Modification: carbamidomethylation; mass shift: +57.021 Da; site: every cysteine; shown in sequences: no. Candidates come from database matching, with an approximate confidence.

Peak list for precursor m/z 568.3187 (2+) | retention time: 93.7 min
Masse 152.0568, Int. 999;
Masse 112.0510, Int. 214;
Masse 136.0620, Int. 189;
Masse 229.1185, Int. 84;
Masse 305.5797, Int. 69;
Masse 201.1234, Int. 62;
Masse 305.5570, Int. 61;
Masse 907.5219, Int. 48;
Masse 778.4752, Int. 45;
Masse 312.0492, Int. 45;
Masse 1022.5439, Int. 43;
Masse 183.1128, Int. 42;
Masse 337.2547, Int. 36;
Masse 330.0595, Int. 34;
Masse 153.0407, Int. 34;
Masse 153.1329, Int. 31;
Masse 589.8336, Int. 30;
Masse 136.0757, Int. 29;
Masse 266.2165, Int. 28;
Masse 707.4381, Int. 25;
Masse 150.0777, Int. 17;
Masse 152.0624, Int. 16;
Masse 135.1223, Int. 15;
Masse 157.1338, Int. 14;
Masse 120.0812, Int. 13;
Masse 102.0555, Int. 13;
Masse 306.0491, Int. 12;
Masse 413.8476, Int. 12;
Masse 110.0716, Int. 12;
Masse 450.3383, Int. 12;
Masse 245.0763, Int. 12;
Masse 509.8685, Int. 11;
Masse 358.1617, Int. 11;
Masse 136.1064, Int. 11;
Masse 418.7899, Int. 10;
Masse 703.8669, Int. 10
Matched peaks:
153.13	y1
266.22	y2
337.25	y3
450.34	y4
707.44	y6
778.48	y7
907.52	y8
1022.54	y9
229.12	b2
358.16	b3
135.12	y1-H2O
136.11	y1-NH3
201.12	a2
102.06	immonium E
Matches:
1. LDEAEQLALK(+6) - 50%
2. LDEAEQIALK(+6) - 50%

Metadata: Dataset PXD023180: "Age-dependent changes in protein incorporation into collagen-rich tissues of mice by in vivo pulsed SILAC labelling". Sampled organism(s): Mus musculus. Conditions of this sample: treatment: pulsed SILAC heavy lysine diet. Digestion protease: trypsin. Peptide fragmentation: HCD.